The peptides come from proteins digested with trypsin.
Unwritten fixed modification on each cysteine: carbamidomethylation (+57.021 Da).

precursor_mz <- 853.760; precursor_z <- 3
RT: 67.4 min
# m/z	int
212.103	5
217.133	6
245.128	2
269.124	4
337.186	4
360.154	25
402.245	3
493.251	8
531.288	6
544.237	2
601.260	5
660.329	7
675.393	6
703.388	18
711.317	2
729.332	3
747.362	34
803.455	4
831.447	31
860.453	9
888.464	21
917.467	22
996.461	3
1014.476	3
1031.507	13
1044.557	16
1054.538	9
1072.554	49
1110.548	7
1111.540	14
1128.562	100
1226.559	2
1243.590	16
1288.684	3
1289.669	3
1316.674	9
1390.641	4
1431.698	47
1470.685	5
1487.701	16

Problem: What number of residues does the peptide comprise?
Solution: 23 residues in total.

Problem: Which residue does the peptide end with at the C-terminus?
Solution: R, that is, arginine.

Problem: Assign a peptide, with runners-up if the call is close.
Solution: [-17.0265]-QQPRPIQGPSPFDPNGLSEENLR
Est. probability: 0.99

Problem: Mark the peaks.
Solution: 212.103 is a_2, 217.133 is int(PF-CO), 245.128 is int(PF), 269.124 is int(PNG), 360.154 is int(PFD), 402.245 is y_3, 493.251 is b_4, 531.288 is y_4, 544.237 is int(PSPFD), 660.329 is y_5, 675.393 is a_6, 703.388 is b_6, 747.362 is y_6, 803.455 is a_7, 831.447 is b_7, 860.453 is y_7, 888.464 is b_8, 917.467 is y_8, 1014.476 is y_9-NH3, 1031.507 is y_9, 1044.557 is a_10, 1054.538 is b_10-H2O, 1072.554 is b_10, 1110.548 is y_10-H2O, 1111.540 is y_10-NH3, 1128.562 is y_10, 1226.559 is y_11-NH3, 1243.590 is y_11, 1288.684 is a_12, 1316.674 is b_12, 1431.698 is b_13, 1470.685 is y_13-NH3, 1487.701 is y_13

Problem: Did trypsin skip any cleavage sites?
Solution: It has none.

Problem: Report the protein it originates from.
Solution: Uncharacterized protein (SMACR_06737, A0A8S8ZRH3), residues 103 to 125.

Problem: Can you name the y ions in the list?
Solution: y3, y4, y5, y6, y7, y8, y9, y10, y11 and y13.

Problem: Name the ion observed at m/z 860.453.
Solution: Ion: y_7. m/z: 860.453. Corresponds to the last 7 residues (LSEENLR), charge 1+.